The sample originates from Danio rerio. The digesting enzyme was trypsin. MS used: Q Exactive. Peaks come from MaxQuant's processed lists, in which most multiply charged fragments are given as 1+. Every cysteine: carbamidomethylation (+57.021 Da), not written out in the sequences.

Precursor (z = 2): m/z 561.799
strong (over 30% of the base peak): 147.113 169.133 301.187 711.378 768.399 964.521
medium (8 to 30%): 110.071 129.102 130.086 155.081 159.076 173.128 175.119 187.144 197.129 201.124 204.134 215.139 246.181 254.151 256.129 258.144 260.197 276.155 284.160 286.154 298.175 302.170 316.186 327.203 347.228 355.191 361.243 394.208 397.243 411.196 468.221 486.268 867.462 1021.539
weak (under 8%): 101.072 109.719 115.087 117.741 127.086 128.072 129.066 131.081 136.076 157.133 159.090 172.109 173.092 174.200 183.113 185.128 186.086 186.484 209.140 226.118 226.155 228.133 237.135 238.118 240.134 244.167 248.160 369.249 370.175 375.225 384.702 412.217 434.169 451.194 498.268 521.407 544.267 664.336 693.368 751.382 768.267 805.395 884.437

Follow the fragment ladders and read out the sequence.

The precursor m/z of 561.799 at charge 2+ translates to a neutral mass of 1121.583 Da.

The y series goes from the C-terminus, and its starting value is water plus a proton (19.018):
y1 147.113: +128.095 = K
y2 204.134: +57.021 = G
y3 301.187: +97.053 = P
y5 486.268: +185.081 = a gap (could be A + N, or G + Q, in either order)
y7 711.378: +225.110 = a gap (could be P + Q, in either order)
y8 768.399: +57.021 = G
y9 867.462: +99.063 = V
y10 964.521: +97.059 = P
y11 1021.539: +57.018 = G
Intact peptide (MH+) less the final y ion: 101.05 = T

From a start of one proton (1.007), the b ions read from the N-terminal end:
b2 159.076: +158.069 = a gap (could be A + S, or G + T, in either order)
b3 256.129: +97.053 = P
b 412.217: +156.088 = a gap (could be R, or G + V, in either order)

Sequence with mass gaps: TGPVG<gap 225.110><gap 185.081>PGK.

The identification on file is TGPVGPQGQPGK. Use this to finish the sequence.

Gap 225.110 -> PQ (225.111)
Gap 185.081 -> GQ (185.080)
Total: 1121.583 Da calculated, 1121.583 Da from the precursor.

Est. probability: 0.99
Identified fragments:
mz,ion
147.113,y1
204.134,y2
301.187,y3
486.268,y5
711.378,y7
768.399,y8
384.702,y8^2
867.462,y9
964.521,y10
1021.539,y11
159.076,b2
256.129,b3
412.217,b5
129.102,y1-18
130.086,y1-17
284.160,y3-17
238.118,b3-18
394.208,b5-18
131.081,a2
228.133,a3
127.086,internal GP-28
155.081,internal GP
169.133,internal PV-28
186.086,internal QG
197.129,internal PV
226.118,internal PQ
254.151,internal GPV
411.196,internal PQGQ
101.072,imm(Q)